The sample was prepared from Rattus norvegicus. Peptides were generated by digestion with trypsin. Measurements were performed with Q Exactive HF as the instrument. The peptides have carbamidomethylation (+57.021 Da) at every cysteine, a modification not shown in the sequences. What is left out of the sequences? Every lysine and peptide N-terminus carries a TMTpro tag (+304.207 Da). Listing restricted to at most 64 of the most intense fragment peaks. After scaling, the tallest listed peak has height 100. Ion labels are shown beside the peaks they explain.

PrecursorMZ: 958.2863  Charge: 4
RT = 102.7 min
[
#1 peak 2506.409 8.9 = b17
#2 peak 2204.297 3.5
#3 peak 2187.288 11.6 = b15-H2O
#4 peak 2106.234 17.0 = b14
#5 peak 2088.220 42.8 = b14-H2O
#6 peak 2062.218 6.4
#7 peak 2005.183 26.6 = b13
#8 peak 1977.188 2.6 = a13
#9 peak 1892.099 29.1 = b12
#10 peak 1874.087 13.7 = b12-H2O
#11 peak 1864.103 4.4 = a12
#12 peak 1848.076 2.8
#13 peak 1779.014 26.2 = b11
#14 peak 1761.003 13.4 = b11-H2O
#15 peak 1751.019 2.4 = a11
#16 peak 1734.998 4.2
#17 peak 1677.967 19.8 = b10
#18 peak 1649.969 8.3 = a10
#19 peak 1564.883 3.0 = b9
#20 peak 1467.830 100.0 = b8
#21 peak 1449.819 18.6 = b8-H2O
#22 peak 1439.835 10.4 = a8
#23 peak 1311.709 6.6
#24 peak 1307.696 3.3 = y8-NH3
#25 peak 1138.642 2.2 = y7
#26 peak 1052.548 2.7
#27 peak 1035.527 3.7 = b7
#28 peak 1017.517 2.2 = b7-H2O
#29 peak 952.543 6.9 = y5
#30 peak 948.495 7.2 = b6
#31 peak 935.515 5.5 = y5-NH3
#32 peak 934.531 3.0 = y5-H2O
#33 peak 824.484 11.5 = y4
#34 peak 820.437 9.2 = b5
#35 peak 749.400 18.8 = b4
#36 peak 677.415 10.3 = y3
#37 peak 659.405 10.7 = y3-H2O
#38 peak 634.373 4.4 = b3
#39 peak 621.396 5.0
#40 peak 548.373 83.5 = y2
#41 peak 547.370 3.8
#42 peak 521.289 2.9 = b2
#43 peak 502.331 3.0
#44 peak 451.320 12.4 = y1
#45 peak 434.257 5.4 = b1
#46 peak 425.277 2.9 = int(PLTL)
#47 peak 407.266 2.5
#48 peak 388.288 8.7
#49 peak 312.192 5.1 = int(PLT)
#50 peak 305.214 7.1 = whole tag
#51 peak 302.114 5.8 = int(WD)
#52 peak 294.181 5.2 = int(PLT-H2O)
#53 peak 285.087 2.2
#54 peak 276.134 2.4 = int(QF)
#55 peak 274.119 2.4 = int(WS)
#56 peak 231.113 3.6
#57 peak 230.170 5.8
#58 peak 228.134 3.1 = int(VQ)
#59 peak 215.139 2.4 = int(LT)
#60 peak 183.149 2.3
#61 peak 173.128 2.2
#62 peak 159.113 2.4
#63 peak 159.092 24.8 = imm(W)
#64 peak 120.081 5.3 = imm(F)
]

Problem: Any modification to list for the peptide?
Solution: No modification to report.

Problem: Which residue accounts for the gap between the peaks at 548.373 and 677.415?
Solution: That is a gap of 129.042, so it matches glutamate (E) (residue mass 129.043).

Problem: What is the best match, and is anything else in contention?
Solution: ESLDAQSKPLTLLTVWDWSVQFEPK
How sure: near certain
Competing matches: nothing close